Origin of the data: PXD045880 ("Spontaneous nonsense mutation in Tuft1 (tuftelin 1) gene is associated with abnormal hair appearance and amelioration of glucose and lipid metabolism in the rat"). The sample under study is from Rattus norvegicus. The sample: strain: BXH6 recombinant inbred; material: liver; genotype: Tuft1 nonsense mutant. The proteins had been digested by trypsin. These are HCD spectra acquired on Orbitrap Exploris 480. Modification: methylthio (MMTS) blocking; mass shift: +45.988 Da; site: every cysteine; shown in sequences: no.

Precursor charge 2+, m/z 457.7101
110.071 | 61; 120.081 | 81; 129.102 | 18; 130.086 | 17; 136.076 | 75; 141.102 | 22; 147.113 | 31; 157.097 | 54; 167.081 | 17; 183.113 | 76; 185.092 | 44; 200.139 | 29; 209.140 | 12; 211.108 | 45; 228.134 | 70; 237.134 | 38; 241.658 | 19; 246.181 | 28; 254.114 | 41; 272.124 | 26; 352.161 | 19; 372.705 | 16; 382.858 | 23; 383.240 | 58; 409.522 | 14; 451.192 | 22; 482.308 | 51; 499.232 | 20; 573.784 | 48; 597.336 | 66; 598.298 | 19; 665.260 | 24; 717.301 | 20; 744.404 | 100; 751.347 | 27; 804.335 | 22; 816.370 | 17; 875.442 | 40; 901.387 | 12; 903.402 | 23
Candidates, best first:
  YCDNLLK (confidence 0.85)
Elemental formula: C39H63N9O12S2
Precursor error: +2.1 ppm
Intensity explained: 12%
Bonds covered: 2 of 6
Measured neutral mass: 913.406 Da
Assignments: 147.11: y1, 751.35: y6, 129.10: y1-H2O, 130.09: y1-NH3, 136.08: immonium Y